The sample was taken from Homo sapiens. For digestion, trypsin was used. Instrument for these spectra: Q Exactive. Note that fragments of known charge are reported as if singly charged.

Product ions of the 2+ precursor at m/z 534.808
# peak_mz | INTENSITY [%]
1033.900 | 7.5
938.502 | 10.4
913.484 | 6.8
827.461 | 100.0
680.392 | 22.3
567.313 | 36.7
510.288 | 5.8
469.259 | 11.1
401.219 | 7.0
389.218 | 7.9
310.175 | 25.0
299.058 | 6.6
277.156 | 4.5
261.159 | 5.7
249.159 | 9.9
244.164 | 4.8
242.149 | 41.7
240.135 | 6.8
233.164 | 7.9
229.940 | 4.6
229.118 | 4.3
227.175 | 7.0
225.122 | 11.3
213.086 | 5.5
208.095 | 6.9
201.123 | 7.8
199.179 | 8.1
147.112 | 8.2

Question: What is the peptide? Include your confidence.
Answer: IQFLGTVYK
P(correct): 99%

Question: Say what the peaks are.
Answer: {"y7": 827.461, "b2": 242.149, "y5": 567.313, "y2": 310.175, "y6": 680.392, "b2-NH3": 225.122, "y8-H2O^2": 469.259, "y8-NH3": 938.502, "y1": 147.112, "FL-CO internal": 233.164, "b3": 389.218, "TV internal": 201.123, "y4": 510.288, "FL internal": 261.159}

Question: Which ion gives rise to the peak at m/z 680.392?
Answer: The ion at m/z 680.392 is y6, corresponding to the last 6 residues (LGTVYK), charge 1+.

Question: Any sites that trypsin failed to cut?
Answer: No missed sites.

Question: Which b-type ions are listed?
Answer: b2 and b3.